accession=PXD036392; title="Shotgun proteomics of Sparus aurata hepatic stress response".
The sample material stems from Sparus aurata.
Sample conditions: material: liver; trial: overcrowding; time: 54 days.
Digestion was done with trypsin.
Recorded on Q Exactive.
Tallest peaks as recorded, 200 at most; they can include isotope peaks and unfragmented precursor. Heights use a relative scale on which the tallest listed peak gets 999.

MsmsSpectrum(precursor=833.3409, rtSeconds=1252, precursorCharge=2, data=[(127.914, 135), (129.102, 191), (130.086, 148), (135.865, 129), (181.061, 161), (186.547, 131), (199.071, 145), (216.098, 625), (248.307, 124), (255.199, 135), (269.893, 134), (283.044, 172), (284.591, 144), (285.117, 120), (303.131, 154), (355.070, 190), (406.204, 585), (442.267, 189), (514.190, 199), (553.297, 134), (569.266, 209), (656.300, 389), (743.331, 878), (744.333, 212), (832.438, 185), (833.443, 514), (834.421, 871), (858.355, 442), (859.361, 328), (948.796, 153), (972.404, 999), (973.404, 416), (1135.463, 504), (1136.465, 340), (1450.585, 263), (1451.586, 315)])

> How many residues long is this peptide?
Its length is 15 residues.

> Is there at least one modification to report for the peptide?
Nope.

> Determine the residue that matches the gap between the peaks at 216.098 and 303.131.
The step is 87.033; serine (S) has residue mass 87.032 and matches it.

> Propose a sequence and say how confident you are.
SQSNNYNDSSYSGSR
Conf.: almost certain, 99%

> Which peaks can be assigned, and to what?
199.071 b2-NH3; 216.098 b2; 285.117 b3-H2O; 303.131 b3; 406.204 y4; 514.190 b5-NH3; 569.266 y5; 656.300 y6; 743.331 y7; 744.333 y7 isotope; 858.355 y8; 859.361 y8 isotope; 972.404 y9; 973.404 y9 isotope; 1135.463 y10; 1136.465 y10 isotope; 1450.585 y13; 1451.586 y13 isotope

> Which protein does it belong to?
Store-operated calcium entry-associated regulatory factor (A0A671UXG5), residues 285 to 299.

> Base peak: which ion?
m/z 972.404 is y9: the last 9 residues (NDSSYSGSR), charge 1+.